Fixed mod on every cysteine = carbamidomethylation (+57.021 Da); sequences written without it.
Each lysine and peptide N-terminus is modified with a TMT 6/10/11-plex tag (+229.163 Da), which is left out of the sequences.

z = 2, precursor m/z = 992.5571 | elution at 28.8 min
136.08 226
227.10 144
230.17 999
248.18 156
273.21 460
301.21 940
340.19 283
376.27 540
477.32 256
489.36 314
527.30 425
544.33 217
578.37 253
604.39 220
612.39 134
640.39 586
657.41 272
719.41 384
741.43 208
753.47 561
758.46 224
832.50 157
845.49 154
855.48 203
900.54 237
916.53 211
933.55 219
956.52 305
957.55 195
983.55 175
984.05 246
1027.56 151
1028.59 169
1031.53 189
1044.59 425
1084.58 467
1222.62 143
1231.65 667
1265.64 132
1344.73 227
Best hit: APELIFGATNYTTK [99%]
Mods: only the fixed ones; Theoretical neutral mass: 1983.1083 Da; Intensity explained: 73%; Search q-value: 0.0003; Protein: Glycogen synthase kinase 3-like protein (CTHT_0061960, G0SE04); Protein positions: 203-216; Species: Chaetomium thermophilum
Fragment matches:
230.17	cleaved tag
301.21	b1
1231.65	y9
640.39	b4
753.47	b5
376.27	y1
1084.58	y8
273.21	a1
527.30	b3
956.52	y6
340.19	int. PEL
477.32	y2
578.37	y3
984.05	precursor-NH3²⁺
900.54	b6
1344.73	y10
136.08	Imm-Y
741.43	y4
855.48	y5
957.55	b7
983.55	precursor-H2O²⁺
1028.59	b8
1027.56	y7
227.10	int. PE
612.39	a4

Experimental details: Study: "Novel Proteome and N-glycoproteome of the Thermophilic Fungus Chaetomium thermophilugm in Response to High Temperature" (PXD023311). Sample: Thermochaetoides thermophila. Experimental condition: strain: CGMCC 3.17990; material: mycelium; medium: CCM medium; time: 3 days growth; temperature: 30, 50 and 55 °C mixed in one TMT set; fraction: 17. Proteolytic enzyme: trypsin. The peptide ions were fragmented by HCD; the mass spectrometer was Q Exactive Plus.